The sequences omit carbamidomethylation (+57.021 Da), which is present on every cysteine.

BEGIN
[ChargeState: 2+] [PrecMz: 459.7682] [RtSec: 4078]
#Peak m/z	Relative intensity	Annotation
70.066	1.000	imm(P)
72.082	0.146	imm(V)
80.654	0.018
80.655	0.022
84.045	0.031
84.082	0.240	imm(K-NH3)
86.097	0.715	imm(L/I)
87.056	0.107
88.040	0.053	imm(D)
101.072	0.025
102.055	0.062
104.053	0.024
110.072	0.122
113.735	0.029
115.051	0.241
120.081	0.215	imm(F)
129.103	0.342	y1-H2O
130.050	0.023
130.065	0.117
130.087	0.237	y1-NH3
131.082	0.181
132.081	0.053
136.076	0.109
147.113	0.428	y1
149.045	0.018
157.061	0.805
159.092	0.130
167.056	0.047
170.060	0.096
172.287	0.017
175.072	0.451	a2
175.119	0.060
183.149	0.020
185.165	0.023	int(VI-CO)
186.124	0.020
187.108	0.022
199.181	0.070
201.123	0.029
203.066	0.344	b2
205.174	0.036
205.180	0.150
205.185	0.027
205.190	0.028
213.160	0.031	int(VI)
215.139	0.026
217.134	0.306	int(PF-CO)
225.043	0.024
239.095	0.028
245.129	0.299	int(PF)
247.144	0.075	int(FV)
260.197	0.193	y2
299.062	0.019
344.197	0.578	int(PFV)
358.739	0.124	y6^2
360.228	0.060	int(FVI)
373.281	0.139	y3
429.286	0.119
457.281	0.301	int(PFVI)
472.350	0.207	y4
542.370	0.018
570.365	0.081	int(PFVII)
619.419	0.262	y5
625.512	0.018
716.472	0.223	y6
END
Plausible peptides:
#1 SDPFVIIK [firm, 99%]
PTMs: none; Precursor mass error: -0.4 ppm; Share of listed intensity explained: 70%; Backbone bonds with an ion: 6 of 7; Order not shown by the fragments: S1-D2

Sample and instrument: The digestion used trypsin. These spectra were measured on Q Exactive.